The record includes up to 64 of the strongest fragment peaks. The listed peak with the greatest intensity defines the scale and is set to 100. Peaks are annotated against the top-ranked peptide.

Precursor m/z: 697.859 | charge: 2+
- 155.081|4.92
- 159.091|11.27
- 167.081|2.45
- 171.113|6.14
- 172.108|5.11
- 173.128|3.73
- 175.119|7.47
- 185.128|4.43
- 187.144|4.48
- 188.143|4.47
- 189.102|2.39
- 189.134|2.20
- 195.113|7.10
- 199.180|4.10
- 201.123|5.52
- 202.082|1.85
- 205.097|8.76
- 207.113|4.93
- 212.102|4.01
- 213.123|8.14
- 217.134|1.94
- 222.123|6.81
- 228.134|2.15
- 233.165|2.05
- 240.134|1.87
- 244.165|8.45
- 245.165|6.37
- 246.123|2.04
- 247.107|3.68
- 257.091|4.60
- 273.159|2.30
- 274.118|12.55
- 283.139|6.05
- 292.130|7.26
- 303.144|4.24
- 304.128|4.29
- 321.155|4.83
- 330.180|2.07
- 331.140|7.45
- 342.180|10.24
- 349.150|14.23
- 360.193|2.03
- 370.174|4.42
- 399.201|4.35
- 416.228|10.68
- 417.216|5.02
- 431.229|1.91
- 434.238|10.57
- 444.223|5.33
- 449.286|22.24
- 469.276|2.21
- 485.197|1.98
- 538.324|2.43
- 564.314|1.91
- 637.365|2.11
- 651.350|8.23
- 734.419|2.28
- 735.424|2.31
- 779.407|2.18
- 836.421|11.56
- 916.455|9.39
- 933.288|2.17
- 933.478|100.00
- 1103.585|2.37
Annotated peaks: 155.081 int. PG, 171.113 int. GL, 172.108 y1-NH3, 189.134 y1, 205.097 int. FG, 274.118 b3-H2O, 283.139 int. PGQ, 292.130 b3, 321.155 a4, 331.140 b4-H2O, 349.150 b4, 370.174 int. PGQS, 444.223 b5-H2O, 449.286 y3, 485.197 int. PGQSD, 564.314 y4, 651.350 y5, 779.407 y6, 836.421 y7, 916.455 y8-NH3, 933.478 y8, 1103.585 y10
Possible peptides:
  GSFGLPGQSDFLR[Methyl] (prob. 0.85)
Theoretical neutral mass: 1393.6990 Da
Bonds covered: 9 of 12
From protein: Membrane-associated phosphatidylinositol transfer protein 2 (Pitpnm2, Q6ZPQ6)
Location: 1262-1274
Taxon: Mus musculus
Measured neutral mass: 1393.703 Da

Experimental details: Sample: Mus musculus. Digestion of the proteins employed trypsin. The fragmentation method was HCD, and the measurements were made on Q Exactive.